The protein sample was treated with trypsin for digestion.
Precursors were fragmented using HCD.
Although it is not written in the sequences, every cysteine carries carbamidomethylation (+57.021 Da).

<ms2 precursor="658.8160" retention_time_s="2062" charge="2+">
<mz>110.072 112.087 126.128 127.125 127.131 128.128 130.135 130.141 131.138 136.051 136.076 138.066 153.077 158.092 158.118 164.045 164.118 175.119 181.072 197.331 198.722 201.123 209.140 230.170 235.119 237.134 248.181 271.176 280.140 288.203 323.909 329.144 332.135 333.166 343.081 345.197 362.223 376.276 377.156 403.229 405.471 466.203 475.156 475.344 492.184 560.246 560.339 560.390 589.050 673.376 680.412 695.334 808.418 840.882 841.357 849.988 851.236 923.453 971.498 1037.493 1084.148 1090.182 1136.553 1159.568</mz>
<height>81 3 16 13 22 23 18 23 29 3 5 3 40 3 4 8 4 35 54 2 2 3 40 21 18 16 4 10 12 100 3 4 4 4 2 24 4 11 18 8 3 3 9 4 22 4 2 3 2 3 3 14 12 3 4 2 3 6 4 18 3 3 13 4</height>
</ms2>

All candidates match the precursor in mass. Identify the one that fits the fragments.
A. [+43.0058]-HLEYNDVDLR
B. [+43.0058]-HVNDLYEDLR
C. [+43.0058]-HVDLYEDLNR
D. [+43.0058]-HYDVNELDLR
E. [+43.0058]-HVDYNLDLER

B.

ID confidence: very strong, 99%
Peaks accounted for:
110.07,immonium H
112.09,immonium R-NH3
136.08,immonium Y
153.08,a1
158.09,y1-NH3
175.12,y1
181.07,b1
271.18,y2-NH3
280.14,b2
288.20,y2
329.14,int(VND)
377.16,b3-NH3
403.23,y3
492.18,b4-NH3
695.33,y5
808.42,y6
923.45,y7
1037.49,y8
1136.55,y9